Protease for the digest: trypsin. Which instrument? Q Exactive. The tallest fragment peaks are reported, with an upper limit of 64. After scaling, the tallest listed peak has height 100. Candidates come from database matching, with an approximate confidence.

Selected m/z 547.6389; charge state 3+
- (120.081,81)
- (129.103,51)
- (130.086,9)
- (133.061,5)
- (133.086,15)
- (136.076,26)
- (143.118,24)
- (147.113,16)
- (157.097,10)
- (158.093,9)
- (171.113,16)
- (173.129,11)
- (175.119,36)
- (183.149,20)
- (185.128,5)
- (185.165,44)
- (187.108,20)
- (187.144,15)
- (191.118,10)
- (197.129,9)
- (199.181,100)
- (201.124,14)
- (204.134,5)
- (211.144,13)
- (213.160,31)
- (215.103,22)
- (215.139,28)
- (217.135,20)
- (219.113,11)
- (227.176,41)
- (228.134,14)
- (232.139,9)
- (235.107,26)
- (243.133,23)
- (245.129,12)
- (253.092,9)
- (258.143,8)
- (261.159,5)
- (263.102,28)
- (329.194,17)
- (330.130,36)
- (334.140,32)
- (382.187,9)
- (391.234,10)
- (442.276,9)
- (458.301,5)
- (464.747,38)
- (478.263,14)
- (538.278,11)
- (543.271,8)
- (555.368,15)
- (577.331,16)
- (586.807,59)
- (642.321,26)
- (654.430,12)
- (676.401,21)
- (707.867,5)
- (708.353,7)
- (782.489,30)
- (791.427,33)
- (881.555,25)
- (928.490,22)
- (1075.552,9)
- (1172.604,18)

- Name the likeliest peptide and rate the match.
  LLLEPFHDVVTTTR, high

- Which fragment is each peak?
  175.119 is y1, 478.263 is y4, 577.331 is y5, 676.401 is y6, 791.427 is y7, 928.490 is y8, 464.747 is y8++, 1075.552 is y9, 538.278 is y9++, 1172.604 is y10, 586.807 is y10++, 707.867 is y12++, 227.176 is b2, 158.093 is y1-NH3, 642.321 is y11-H2O++, 199.181 is a2, 173.129 is VT-CO internal, 187.108 is DV-CO internal, 201.124 is VT internal, 215.103 is DV internal, 215.139 is LE-CO internal, 217.135 is PF-CO internal, 243.133 is LE internal, 245.129 is PF internal, 253.092 is HD internal, 382.187 is PFH internal, 120.081 is imm F

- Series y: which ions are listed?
  y1, y4, y5, y6, y7, y8, y9, y10 and y12.

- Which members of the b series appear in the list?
  b2.

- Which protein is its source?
  histidine kinase (MXAN_6855, Q1CXA1), residues 716 to 729.

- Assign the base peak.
  The signal at m/z 199.181 corresponds to a2, namely the first 2 residues (LL), charge 1+, minus CO.